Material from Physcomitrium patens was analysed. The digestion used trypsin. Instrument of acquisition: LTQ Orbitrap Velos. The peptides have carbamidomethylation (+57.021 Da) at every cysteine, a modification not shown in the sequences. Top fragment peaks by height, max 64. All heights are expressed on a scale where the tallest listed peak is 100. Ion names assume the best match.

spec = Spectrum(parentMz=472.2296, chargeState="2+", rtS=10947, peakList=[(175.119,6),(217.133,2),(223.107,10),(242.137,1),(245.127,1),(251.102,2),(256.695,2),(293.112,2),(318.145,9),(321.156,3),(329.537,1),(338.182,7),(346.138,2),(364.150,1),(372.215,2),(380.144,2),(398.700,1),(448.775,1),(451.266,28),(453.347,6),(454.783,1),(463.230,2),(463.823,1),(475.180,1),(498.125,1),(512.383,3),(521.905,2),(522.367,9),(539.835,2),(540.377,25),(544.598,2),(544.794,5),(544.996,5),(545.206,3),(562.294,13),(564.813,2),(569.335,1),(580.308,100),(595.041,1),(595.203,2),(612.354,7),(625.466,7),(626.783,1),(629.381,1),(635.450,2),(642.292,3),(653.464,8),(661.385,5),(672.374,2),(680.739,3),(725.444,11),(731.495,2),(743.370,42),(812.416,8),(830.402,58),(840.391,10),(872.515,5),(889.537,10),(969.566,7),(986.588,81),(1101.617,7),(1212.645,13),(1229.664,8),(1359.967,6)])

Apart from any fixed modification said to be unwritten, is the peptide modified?
Yes (acetylation on the N-terminus).

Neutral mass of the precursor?
942.445 Da, obtained as 2 × (m/z − 1.00728).

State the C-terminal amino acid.
Arginine [R].

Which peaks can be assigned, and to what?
{"175.119": "y1 +R", "338.182": "y2 +Y", "451.266": "y3 +L", "580.308": "y4 +E", "743.370": "y5 +Y", "830.402": "y6 +S", "364.150": "b3 +[Acetyl]-ASY", "321.156": "y2-NH3", "562.294": "y4-H2O", "346.138": "b3-H2O", "475.180": "b4-H2O", "223.107": "int(SY-CO)", "251.102": "int(SY)", "293.112": "int(YE)", "380.144": "int(SYE)"}

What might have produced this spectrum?
[Acetyl]-ASYELYR [0.99]